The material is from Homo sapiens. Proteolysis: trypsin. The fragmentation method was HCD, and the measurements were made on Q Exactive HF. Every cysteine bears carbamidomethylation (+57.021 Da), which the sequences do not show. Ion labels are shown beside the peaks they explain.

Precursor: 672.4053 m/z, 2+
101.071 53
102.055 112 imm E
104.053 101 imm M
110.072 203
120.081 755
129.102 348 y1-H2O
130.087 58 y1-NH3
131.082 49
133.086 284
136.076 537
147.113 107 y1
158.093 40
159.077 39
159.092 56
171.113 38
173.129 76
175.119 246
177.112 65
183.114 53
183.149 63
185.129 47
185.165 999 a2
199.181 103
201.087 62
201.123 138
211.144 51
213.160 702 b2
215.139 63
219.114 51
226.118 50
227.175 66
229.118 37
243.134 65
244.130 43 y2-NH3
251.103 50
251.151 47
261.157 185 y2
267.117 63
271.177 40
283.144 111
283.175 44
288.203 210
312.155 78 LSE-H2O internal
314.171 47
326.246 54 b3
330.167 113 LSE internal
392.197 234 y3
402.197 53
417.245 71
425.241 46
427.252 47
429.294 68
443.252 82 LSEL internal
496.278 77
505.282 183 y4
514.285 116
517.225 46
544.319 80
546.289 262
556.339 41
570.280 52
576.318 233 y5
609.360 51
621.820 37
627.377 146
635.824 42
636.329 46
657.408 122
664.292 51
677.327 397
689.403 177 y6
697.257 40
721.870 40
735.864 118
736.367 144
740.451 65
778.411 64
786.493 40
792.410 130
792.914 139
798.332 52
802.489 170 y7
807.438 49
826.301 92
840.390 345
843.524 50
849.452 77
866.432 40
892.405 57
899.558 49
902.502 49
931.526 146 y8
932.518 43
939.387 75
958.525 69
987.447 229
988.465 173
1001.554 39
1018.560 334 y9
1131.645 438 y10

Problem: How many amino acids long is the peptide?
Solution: Length: 12 residues.

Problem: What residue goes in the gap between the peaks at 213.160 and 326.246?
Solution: Taking the difference yields 113.086, in agreement with leucine or isoleucine (L/I), residue mass 113.084.

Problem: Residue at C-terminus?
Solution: Lysine (K).

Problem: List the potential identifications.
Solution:
* LVLSELLAIMNK [0.99]

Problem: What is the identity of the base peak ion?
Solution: mz=185.165; ion=a2; description=the first 2 residues (LV), charge 1+, minus CO